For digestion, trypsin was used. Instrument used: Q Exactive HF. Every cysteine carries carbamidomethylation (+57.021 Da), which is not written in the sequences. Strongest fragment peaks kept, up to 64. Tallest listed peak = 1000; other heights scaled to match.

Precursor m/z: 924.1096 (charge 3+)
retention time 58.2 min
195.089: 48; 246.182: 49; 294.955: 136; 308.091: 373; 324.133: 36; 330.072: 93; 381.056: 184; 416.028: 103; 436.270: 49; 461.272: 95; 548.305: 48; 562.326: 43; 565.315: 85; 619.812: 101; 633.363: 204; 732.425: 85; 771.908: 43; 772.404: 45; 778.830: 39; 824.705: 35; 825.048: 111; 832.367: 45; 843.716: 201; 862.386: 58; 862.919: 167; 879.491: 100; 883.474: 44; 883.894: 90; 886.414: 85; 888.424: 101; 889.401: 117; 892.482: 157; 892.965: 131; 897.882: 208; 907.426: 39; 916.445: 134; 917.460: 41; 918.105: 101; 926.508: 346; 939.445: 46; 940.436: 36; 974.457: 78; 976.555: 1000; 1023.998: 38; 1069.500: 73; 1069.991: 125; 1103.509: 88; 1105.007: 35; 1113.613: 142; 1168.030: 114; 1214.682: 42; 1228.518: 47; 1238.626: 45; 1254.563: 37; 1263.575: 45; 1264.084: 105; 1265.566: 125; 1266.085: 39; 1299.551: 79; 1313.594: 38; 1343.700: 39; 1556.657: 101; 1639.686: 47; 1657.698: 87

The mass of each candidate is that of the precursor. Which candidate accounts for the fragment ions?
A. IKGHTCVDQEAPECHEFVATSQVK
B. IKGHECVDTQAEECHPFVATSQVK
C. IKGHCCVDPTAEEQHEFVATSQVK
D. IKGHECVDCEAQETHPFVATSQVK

Candidate D, IKGHECVDCEAQETHPFVATSQVK.

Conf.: near certain, 99%
Peak assignments:
internal-GH	195.089
y2	246.182
internal-GHE	324.133
b4	436.270
y4	461.272
y10-18^2	548.305
y5	562.326
b5	565.315
y6	633.363
y7	732.425
y14^2	771.908
y14^2 isotope	772.404
b13^2	778.830
y21^3	824.705
y22^3	843.716
y8	879.491
y23^3	886.414
b15^2	897.882
y16-18^2	907.426
y16^2	916.445
prec-18^3	918.105
b8	939.445
y9	976.555
b18^2	1069.500
y19^2	1103.509
b19^2	1105.007
y10	1113.613
y20^2	1168.030
y11	1214.682
b10	1228.518
b22-17^2	1254.563
b11	1299.551
y12	1343.700
b13	1556.657
b14-18	1639.686
b14	1657.698